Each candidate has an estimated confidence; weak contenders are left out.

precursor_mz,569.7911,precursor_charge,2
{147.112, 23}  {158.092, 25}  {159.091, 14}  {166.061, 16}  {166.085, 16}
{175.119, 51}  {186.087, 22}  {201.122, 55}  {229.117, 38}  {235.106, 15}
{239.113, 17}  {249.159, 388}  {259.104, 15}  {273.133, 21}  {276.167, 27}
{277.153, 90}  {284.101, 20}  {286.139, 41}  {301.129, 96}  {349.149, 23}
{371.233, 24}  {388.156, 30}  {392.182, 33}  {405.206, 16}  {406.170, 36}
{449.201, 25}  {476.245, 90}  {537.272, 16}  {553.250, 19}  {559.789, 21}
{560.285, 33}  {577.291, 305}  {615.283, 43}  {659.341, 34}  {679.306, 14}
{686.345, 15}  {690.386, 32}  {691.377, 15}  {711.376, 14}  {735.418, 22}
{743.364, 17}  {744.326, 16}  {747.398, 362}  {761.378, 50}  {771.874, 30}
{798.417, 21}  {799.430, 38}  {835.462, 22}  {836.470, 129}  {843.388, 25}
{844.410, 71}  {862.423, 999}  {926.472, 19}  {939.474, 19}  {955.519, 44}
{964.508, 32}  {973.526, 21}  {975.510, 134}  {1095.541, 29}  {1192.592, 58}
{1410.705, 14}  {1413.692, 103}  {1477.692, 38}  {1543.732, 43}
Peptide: YLDGLTAERT
Assignment confidence: confident
Modified residues: none
Elemental formula: C49H79N13O18
Calculated monoisotopic mass: 1137.5666 Da
Mass error: +0.9 ppm
Matched intensity: 65%
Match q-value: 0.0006
From protein: Keratin, type II cytoskeletal 2 epidermal (KRT2, P35908)
Residues: 239-248
Observed mass: 1137.568 Da
Termini: one end was not made by the enzyme
What each peak is:
- 201.122: internal-LD-28
- 229.117: internal-LD
- 249.159: a2
- 276.167: y2
- 277.153: b2
- 286.139: internal-LDG
- 392.182: b3
- 405.206: y3
- 449.201: b4
- 476.245: y4
- 577.291: y5
- 690.386: y6
- 747.398: y7
- 844.410: y8-18
- 862.423: y8
- 975.510: y9

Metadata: The sample is from Homo sapiens. The sample: material: kidney glomeruli (laser-microdissected, FFPE biopsy); clinical group: control (time zero kidney transplant). Cleavage enzyme: trypsin. Instrument: Q Exactive.